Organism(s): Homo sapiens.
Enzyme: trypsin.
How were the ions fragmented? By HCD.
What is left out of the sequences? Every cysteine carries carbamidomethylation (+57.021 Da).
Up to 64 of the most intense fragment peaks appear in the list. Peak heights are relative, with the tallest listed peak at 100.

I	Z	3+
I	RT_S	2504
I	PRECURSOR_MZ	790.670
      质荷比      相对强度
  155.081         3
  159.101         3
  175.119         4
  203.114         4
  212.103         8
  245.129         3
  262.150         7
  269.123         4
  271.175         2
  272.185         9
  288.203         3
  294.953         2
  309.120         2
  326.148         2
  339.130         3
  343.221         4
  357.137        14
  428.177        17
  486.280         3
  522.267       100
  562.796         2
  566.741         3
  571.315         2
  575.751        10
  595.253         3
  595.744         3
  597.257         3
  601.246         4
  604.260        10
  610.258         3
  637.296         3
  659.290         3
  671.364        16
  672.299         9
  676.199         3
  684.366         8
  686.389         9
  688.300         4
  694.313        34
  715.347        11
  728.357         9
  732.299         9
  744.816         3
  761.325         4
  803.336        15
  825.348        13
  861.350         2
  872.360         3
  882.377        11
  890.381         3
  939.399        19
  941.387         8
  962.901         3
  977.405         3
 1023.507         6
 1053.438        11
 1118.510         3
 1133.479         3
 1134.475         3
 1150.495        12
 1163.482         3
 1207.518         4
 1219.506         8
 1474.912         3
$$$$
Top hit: APGSDPFMSSGQGPNGGMGDPYSR at M+1 [90%]
Modified residues: none
Theoretical neutral mass: 2367.9848 Da
Intensity explained: 70%
Bond coverage: 16 of 23
Source protein: AT-rich interactive domain-containing protein 1A (ARID1A, O14497)
Residues: 1239-1262
Species: Homo sapiens
Fragment matches: 175.119 y1 +R; 262.150 y2 +S; 522.267 y4 +PY; 637.296 y5 +D; 694.313 y6 +G; 825.348 y7 +M; 882.377 y8 +G; 939.399 y9 +G; 1053.438 y10 +N; 1150.495 y11 +P; 575.751 y11²⁺; 1207.518 y12 +G; 604.260 y12²⁺; 428.177 b5; 672.299 b7 +PF; 803.336 b8 +M; 890.381 b9 +S; 977.405 b10 +S; 1219.506 b13 +GQG; 1133.479 y11-NH3; 566.741 y11-H2O²⁺; 595.253 y12-H2O²⁺; 595.744 y12-NH3²⁺; 659.290 y13-H2O²⁺; 962.901 y19-NH3²⁺; 872.360 b9-H2O; 155.081 internal PG; 212.103 internal PN; 245.129 internal PF; 269.123 internal GPN; 326.148 internal GPNG; 357.137 internal PGSD; 1134.475 y11-NH3+i